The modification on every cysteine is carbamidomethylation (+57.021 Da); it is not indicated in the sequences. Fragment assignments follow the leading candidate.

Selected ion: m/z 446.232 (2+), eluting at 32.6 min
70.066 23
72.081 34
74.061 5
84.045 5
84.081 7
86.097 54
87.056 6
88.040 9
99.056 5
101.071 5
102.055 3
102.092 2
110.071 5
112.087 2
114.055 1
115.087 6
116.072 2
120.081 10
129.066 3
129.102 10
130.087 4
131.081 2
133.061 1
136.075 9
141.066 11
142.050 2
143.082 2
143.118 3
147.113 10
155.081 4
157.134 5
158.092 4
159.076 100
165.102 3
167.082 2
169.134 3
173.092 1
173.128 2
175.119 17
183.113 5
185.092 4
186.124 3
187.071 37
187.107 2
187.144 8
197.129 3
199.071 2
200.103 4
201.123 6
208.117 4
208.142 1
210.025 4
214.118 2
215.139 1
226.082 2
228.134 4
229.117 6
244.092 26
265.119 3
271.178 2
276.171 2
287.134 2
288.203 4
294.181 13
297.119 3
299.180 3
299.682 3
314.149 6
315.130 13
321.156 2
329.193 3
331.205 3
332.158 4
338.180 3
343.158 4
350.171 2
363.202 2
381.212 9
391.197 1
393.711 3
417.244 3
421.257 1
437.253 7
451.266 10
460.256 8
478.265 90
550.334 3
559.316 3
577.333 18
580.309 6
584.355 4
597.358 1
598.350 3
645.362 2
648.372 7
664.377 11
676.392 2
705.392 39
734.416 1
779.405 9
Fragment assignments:
y1 +K: 147.113
y2 +F: 294.181
y3 +S: 381.212
y4 +P: 478.265
y5 +V: 577.333
y6 +A: 648.372
y7 +G: 705.392
b2 +DA: 187.071
b3 +G: 244.092
b4 +A: 315.130
y1-H2O: 129.102
y1-NH3: 130.087
y2-H2O: 276.171
y3-H2O: 363.202
y4-H2O: 460.256
b3-H2O: 226.082
b4-H2O: 297.119
a1: 88.040
a2: 159.076
a4: 287.134
int(AG-CO): 101.071
int(AG): 129.066
int(PS-H2O): 167.082
int(VP-CO): 169.134
int(PS): 185.092
int(VP): 197.129
int(AGA): 200.103
int(GAV): 228.134
int(PSF-H2O): 314.149
int(PSF): 332.158
imm(P): 70.066
imm(V): 72.081
imm(K-NH3): 84.081
imm(F): 120.081
Leading candidate: DAGAVPSFK (0.99)
Modified residues: none
Elemental formula: C40H62N10O13
Calculated monoisotopic mass: 890.4498 Da
Matched intensity: 63%
Backbone bonds with an ion: 7 of 8
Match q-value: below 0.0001
Source protein: Methionine aminopeptidase (map, A0A9R0U650)
Taxon: Amycolatopsis mediterranei
Order taken from the database: D1-A2
Probably co-isolated: LDNVIYR, charge 2, m/z 446.75; its peaks: y1 175.119, b2 229.117, y2 338.180, b3 343.158, y3 451.266, y4 550.334, y5 664.377, y6 779.405

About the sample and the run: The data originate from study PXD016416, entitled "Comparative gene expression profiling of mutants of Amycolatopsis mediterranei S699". Taxonomy: Amycolatopsis mediterranei S699. Sample conditions: material: cells. Protease for the digest: trypsin. Instrument = Q Exactive.